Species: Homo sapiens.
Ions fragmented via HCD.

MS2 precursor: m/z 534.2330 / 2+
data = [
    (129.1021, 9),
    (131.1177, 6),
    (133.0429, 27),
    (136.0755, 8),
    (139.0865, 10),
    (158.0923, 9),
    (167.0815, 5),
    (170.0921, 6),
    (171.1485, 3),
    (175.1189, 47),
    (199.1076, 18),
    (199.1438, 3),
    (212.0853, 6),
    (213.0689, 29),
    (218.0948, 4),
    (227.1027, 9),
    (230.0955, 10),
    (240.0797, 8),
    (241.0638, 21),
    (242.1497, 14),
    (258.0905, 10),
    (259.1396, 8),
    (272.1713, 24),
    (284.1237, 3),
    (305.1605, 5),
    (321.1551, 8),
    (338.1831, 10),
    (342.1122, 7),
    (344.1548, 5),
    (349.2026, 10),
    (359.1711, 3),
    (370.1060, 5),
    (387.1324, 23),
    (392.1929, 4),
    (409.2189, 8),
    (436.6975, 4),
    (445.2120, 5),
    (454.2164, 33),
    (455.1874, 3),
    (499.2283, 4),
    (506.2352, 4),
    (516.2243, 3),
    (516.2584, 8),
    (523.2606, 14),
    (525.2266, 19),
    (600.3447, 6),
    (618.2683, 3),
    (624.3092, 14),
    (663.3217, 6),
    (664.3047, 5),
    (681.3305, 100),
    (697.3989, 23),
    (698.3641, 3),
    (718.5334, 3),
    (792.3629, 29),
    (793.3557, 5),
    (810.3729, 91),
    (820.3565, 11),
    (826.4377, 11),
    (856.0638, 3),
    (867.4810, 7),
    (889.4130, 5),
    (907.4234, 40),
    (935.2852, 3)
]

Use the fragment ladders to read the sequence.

The precursor m/z of 534.2330 at charge 2+ translates to a neutral mass of 1066.451 Da.

y ions: C-terminus first, starting mass water plus a proton (19.018):
y1 175.1189: +156.1011 = R
y2 338.1831: +163.0642 = Y
y3 409.2189: +71.0358 = A
y4 523.2606: +114.0417 = N
y5 624.3092: +101.0486 = T
y6 681.3305: +57.0213 = G
y7 810.3729: +129.0424 = E
y8 907.4234: +97.0505 = P
Last y ion to MH+: 160.04 = C(+57.02)

Start at 1.007 (a proton) and follow the b series from the N-terminus:
b2 258.0905: +257.0832 = perhaps C(+57.02) + P, or E + Q (order unknown)
b3 387.1324: +129.0419 = E

So the match is C(cam)PEGTNAYR, and its mass works out to 1066.450 Da.

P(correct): 99%
Marked peaks: 681.3305: y6, 810.3729: y7, 175.1189: y1, 907.4234: y8, 454.2164: y8++, 792.3629: y7-H2O, 133.0429: a1, 387.1324: b3, 525.2266: p-H2O++, 199.1076: internal PE-CO, 523.2606: y4, 624.3092: y5, 258.0905: b2, 230.0955: a2, 338.1831: y2, 227.1027: internal PE, 158.0923: y1-NH3, 240.0797: b2-H2O, 136.0755: imm. Y, 321.1551: y2-NH3, 409.2189: y3, 663.3217: y6-H2O, 664.3047: y6-NH3, 445.2120: y8-H2O++, 889.4130: y8-H2O, 344.1548: internal GTNA, 506.2352: y4-NH3, 392.1929: y3-NH3, 284.1237: internal PEG